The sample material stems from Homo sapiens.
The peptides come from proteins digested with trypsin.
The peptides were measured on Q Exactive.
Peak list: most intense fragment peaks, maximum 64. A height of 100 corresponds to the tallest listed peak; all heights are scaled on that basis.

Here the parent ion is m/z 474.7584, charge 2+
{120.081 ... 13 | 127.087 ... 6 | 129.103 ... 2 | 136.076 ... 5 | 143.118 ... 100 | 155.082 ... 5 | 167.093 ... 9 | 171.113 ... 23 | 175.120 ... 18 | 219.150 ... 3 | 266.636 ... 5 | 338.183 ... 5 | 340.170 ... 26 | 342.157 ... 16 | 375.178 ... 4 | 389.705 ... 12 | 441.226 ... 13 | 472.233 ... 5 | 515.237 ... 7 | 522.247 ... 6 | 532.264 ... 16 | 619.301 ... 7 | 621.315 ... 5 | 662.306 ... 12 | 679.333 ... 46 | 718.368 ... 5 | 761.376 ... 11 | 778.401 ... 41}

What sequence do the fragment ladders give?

Precursor record: m/z 474.7584 | charge 2+ | neutral mass 947.502 Da.

Starting from water plus a proton (19.018), the y series reads from the C-terminus:
y1 175.120: +156.102 = R
y2 338.183: +163.063 = Y
y3 532.264: +194.081 = H(+57.02)
y4 679.333: +147.069 = F
y5 778.401: +99.068 = V
From the last y ion up to MH+: 170.11 = a gap that could be A + V, or G + L/I

Reading, N- to C-terminus: (170.11 Da)VFH[+57.0215]YR (unresolved stretches are given as masses).

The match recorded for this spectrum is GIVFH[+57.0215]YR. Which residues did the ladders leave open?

170.11: GI, 170.106 by calculation
The peptide's calculated mass is 947.498 Da.

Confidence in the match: 90%
Marked peaks: 120.081 -> Imm-F, 136.076 -> Imm-Y, 143.118 -> a2, 171.113 -> b2, 175.120 -> y1, 338.183 -> y2, 340.170 -> y4^2+, 342.157 -> int FH[+57.0215], 389.705 -> y5^2+, 441.226 -> int VFH[+57.0215], 515.237 -> y3-NH3, 532.264 -> y3, 662.306 -> y4-NH3, 679.333 -> y4, 761.376 -> y5-NH3, 778.401 -> y5